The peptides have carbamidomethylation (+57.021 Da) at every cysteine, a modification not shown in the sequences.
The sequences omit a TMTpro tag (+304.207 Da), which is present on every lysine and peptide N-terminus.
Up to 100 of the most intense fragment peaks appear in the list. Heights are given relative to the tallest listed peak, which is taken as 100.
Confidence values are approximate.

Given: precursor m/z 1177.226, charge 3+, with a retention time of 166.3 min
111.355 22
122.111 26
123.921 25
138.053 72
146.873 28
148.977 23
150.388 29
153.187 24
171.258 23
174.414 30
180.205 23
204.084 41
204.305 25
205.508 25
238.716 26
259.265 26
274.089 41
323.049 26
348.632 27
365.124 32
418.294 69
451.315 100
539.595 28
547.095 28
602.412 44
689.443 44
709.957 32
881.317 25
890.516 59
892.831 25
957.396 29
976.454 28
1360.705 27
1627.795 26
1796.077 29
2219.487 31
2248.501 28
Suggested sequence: ILASS(+79.97)CCSSNILGSVNVCGFEPDQVK 0.20 / ILASSCCS(+79.97)SNILGSVNVCGFEPDQVK 0.15 / ILASSCCSS(+79.97)NILGSVNVCGFEPDQVK 0.15 / ILASSCCSSNILGS(+79.97)VNVCGFEPDQVK 0.05 / other 0.45
These differ only in where the modification sits.
Assigned peaks, assuming the first: y1 451.315; y5 890.516; b1 418.294; b3 602.412; b4 689.443; int. CGF 365.124

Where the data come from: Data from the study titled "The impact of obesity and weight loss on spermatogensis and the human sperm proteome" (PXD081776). The sample analysed here came from Homo sapiens. Cleaved with trypsin. The mass spectrometer used was Q Exactive, with HCD as the fragmentation method.